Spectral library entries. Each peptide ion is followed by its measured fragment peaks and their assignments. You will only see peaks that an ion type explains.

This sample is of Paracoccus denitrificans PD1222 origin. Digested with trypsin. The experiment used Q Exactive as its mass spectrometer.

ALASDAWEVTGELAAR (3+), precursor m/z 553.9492
{131.081, 34} <int AS-CO>
{141.067, 33} <int AS-H2O>
{157.134, 778} <a2>
{158.092, 61} <y1-NH3>
{159.077, 155} <int AS>
{159.092, 342} <imm(W)>
{173.129, 39} <int VT-CO>
{175.119, 436} <y1>
{185.129, 493} <b2>
{187.071, 66} <int DA>
{201.124, 154} <int VT>
{246.156, 128} <y2>
{258.125, 51} <int AW>
{274.103, 174} <int ASD>
{317.193, 212} <y3>
{345.141, 65} <int ASDA>
{387.167, 48} <int AWE>
{430.277, 372} <y4>
{559.323, 163} <y5>
{616.342, 741} <y6>
{715.339, 50} <b7>
{717.390, 999} <y7>
{816.458, 321} <y8>
{844.387, 132} <b8>
{927.489, 123} <y9-H2O>
{945.503, 209} <y9>
Probability: 99%

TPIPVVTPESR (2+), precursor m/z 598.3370
{84.045, 30} <imm(E-H2O)>
{86.097, 999} <imm(L/I)>
{102.056, 29} <imm(E)>
{112.088, 29} <imm(R-NH3)>
{158.092, 29} <y1-NH3>
{169.134, 199} <int PV-CO>
{171.113, 208} <a2>
{171.150, 17} <int VV-CO>
{173.129, 12} <int VT-CO>
{175.119, 92} <y1>
{183.149, 52} <int PI-CO>
{197.129, 167} <int PV>
{199.108, 359} <b2>
{199.145, 14} <int VV>
{201.124, 15} <int VT>
{211.144, 51} <int PI>
{262.151, 119} <y2>
{284.198, 25} <a3>
{294.182, 49} <b3-H2O>
{296.198, 54} <int PVV>
{312.192, 186} <b3>
{397.245, 32} <int PVVT>
{409.244, 12} <b4>
{442.746, 148} <y8 2+>
{471.219, 17} <y4-NH3>
{488.248, 70} <y4>
{499.289, 10} <y9 2+>
{589.292, 79} <y5>
{688.364, 200} <y6>
{787.432, 77} <y7>
{884.484, 792} <y8>
{997.566, 53} <y9>
Probability: 99%

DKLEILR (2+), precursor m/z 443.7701
{84.045, 55} <imm(E-H2O)>
{84.082, 361} <imm(K-NH3)>
{86.097, 963} <imm(L/I)>
{88.040, 78} <a1>
{102.056, 74} <imm(E)>
{112.087, 65} <imm(R-NH3)>
{158.092, 51} <y1-NH3>
{175.119, 340} <y1>
{199.181, 52} <int IL-CO>
{215.139, 47} <int LE-CO>
{226.119, 539} <b2-H2O>
{227.103, 69} <b2-NH3>
{227.175, 40} <int IL>
{243.134, 72} <int LE>
{244.129, 257} <b2>
{271.177, 79} <y2-NH3>
{288.204, 100} <y2>
{339.202, 128} <b3-H2O>
{357.213, 116} <b3>
{377.746, 45} <y6-NH3 2+>
{386.258, 208} <y6 2+>
{401.287, 222} <y3>
{434.766, 48} <precursor-H2O 2+>
{512.320, 40} <y4-H2O>
{530.330, 672} <y4>
{643.415, 999} <y5>
Probability: 99%

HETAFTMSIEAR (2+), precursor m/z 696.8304
{102.055, 27} <imm(E)>
{110.072, 999} <imm(H)>
{120.081, 35} <imm(F)>
{173.094, 25} <int TA>
{175.120, 127} <y1>
{201.124, 33} <int SI>
{239.114, 344} <a2>
{243.134, 29} <int IE>
{246.156, 209} <y2>
{249.099, 178} <b2-H2O>
{267.109, 915} <b2>
{368.156, 74} <b3>
{421.182, 30} <b4-H2O>
{439.194, 41} <b4>
{575.312, 39} <y5>
{687.826, 66} <precursor-H2O 2+>
{688.319, 31} <precursor-NH3 2+>
{706.364, 36} <y6>
{807.402, 90} <y7>
{954.480, 156} <y8>
{1025.509, 144} <y9>
{1108.545, 41} <y10-H2O>
{1126.561, 412} <y10>
{1255.605, 253} <y11>
Probability: 99%

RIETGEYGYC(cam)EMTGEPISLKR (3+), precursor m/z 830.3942
{175.120, 206} <y1>
{187.071, 27} <int GE>
{201.124, 27} <int IS>
{233.095, 56} <int MT>
{262.086, 54} <int C(cam)E-CO>
{290.081, 283} <int C(cam)E>
{303.214, 109} <y2>
{357.238, 221} <y6 2+>
{399.234, 109} <b3>
{412.752, 46} <y7-H2O 2+>
{416.296, 45} <y3>
{419.158, 34} <int EMTG>
{421.121, 56} <int C(cam)EM>
{450.273, 33} <y8 2+>
{500.796, 30} <y9 2+>
{503.332, 182} <y4>
{557.302, 60} <b5>
{566.312, 36} <y10 2+>
{566.819, 39} <y10 2+ isotope>
{616.418, 52} <y5>
{686.350, 347} <b6>
{710.854, 59} <y12 2+>
{713.467, 999} <y6>
{745.305, 41} <b12 2+>
{795.827, 36} <b13 2+>
{821.410, 128} <a7>
{842.510, 161} <y7>
{849.407, 298} <b7>
{899.530, 888} <y8>
{906.433, 682} <b8>
{1000.580, 763} <y9>
{1041.504, 139} <a9>
{1069.497, 649} <b9>
{1131.617, 324} <y10>
{1229.518, 169} <b10>
{1260.671, 229} <y11>
{1358.572, 372} <b11>
{1420.694, 149} <y12>
{1489.608, 95} <b12>
{1776.707, 112} <b15>
Probability: 90%